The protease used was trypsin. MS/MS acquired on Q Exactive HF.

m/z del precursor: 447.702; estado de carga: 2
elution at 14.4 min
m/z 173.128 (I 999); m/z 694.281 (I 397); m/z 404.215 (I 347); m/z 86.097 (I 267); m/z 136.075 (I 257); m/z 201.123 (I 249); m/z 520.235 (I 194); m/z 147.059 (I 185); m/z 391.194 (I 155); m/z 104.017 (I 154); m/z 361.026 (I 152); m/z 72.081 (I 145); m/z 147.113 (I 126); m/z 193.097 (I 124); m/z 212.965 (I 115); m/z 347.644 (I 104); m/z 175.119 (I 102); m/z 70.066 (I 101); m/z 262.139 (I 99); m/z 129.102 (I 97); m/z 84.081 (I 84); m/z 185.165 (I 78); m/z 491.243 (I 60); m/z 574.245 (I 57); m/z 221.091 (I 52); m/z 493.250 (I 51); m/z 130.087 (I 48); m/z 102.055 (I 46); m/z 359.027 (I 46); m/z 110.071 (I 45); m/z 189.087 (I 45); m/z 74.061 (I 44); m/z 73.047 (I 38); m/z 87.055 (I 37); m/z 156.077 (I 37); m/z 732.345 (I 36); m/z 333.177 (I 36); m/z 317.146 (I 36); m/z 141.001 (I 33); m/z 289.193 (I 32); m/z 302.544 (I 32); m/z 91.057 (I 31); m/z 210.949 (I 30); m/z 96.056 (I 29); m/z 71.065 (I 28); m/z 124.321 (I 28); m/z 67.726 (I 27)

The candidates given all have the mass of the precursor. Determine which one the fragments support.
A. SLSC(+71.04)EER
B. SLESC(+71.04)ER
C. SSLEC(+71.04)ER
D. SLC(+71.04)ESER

Candidate D. Counting the matched b and y ions gives 4 for A, 4 for B, 1 for C and 6 for D.

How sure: fairly high
Assigned peaks:
| m/z | ion |
|---|---|
| 175.12 | y1 |
| 391.19 | y3 |
| 520.24 | y4 |
| 694.28 | y5 |
| 347.64 | y5²⁺ |
| 201.12 | b2 |
| 173.13 | a2 |
| 86.10 | imm L/I |
| 102.06 | imm E |